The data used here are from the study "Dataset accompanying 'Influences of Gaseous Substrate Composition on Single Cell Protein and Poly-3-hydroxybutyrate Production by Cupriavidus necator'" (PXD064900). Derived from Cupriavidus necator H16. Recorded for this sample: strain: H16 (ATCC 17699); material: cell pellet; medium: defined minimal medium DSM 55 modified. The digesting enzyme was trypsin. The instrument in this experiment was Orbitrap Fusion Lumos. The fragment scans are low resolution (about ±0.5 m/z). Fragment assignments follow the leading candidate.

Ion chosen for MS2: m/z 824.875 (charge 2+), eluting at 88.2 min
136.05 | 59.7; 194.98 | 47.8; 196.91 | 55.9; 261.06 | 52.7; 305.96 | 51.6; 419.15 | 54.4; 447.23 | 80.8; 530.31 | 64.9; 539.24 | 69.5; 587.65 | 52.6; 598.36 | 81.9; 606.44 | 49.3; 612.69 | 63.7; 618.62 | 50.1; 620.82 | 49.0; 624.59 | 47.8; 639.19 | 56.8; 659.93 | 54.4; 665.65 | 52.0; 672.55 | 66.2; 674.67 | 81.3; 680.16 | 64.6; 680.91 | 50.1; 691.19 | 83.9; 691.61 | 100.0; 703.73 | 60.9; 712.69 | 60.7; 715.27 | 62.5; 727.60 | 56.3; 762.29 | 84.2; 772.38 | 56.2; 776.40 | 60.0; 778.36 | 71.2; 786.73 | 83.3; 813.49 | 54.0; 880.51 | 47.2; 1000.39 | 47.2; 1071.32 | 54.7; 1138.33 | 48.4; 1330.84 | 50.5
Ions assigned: y7 = 762.29 | y6 = 691.19 | b4 = 447.23 | Imm-Y = 136.05 | b2 = 261.06
ID: LFGEYGGYAPGM[Oxidation]QSR 90%
PTMs: oxidation on M12 | Monoisotopic mass: 1647.7351 Da | Cleavages seen: 4 of 14 | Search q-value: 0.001 | Protein match: ADP-L-glycero-D-manno-heptose-6-epimerase (hldD, Q0KDH0) | Position in protein: 199-213 | Organism: Cupriavidus necator